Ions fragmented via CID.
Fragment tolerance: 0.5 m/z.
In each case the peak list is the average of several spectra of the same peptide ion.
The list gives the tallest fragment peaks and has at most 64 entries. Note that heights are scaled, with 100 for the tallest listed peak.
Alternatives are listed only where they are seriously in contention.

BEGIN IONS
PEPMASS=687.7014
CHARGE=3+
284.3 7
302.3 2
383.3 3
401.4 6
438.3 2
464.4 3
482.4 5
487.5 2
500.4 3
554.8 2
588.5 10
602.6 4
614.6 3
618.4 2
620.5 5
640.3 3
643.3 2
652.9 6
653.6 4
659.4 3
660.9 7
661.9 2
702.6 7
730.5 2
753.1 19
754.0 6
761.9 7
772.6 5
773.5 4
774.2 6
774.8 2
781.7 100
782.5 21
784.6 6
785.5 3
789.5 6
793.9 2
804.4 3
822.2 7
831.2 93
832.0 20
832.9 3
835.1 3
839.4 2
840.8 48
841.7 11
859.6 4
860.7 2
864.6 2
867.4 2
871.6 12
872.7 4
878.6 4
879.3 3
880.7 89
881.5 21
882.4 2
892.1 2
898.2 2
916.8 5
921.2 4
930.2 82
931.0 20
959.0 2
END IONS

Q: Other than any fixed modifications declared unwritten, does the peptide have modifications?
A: Nope.

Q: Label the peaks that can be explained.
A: y14^2+ = 781.7 | y15^2+ = 831.2 | y16^2+ = 880.7 | y17^2+ = 930.2 | b3 = 302.3 | b5 = 500.4 | y16-H2O^2+ = 871.6 | y13^2+ or b14^2+ = 753.1

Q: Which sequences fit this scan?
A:
* TTVVVGTVTDDERMLTVPK	99%